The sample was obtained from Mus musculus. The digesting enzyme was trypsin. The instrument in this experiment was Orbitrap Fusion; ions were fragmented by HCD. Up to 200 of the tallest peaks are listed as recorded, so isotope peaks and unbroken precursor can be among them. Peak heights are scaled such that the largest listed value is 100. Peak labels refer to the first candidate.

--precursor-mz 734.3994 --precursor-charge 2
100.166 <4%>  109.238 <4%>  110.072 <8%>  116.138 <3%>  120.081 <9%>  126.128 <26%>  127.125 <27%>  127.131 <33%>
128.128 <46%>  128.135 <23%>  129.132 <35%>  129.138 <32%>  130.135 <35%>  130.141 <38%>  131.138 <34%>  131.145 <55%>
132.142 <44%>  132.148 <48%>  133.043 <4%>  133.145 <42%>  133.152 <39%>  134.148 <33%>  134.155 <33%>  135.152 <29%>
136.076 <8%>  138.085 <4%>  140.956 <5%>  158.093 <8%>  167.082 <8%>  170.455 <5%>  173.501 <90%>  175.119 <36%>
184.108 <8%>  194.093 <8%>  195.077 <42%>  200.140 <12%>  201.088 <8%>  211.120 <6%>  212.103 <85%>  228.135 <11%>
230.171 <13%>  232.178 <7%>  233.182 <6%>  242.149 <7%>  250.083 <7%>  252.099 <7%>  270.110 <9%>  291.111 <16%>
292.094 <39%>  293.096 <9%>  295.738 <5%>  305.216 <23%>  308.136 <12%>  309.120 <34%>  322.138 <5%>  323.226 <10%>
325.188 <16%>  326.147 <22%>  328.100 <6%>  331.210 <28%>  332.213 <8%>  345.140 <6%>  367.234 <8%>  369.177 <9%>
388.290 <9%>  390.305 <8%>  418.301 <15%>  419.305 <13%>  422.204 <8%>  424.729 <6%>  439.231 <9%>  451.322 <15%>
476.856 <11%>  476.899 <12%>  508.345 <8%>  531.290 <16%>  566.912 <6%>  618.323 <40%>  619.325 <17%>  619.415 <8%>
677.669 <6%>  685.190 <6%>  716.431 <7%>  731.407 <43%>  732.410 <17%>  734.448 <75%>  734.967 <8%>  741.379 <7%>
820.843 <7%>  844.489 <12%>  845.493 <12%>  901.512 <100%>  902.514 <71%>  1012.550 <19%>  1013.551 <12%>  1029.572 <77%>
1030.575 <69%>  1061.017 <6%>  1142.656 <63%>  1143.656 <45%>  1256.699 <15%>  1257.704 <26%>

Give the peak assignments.
175.119 is y1 +R, 331.210 is y3 +GV, 531.290 is y5 +AE, 618.323 is y6 +S, 731.407 is y7 +L, 844.489 is y8 +L, 901.512 is y9 +G, 1029.572 is y10 +Q, 1142.656 is y11 +L, 1256.699 is y12 +N, 212.103 is b2 +NP, 326.147 is b3 +N, 439.231 is b4 +L, 158.093 is y1-NH3, 1012.550 is y10-NH3, 194.093 is b2-H2O, 195.077 is b2-NH3, 308.136 is b3-H2O, 309.120 is b3-NH3, 422.204 is b4-NH3, 184.108 is a2, 200.140 is int(NL-CO), 201.088 is int(AE), 228.135 is int(NL), 242.149 is int(LQ), 325.188 is int(PNL), 345.140 is int(SAEG), 126.128 is reporter ion, 127.125 is reporter ion, 127.131 is reporter ion, 128.128 is reporter ion, 128.135 is reporter ion, 129.132 is reporter ion, 129.138 is reporter ion, 130.135 is reporter ion, 130.141 is reporter ion, 131.138 is reporter ion, 131.145 is reporter ion, 132.142 is reporter ion, 132.148 is reporter ion, 133.145 is reporter ion, 133.152 is reporter ion, 134.148 is reporter ion, 134.155 is reporter ion, 135.152 is reporter ion, 332.213 is y3 13C, 619.325 is y6 13C, 732.410 is y7 13C, 845.493 is y8 13C, 902.514 is y9 13C, 1013.551 is y10-NH3 13C, 1030.575 is y10 13C, 1143.656 is y11 13C

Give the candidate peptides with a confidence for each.
NPNLQGLLSAEGVR (confidence 99%)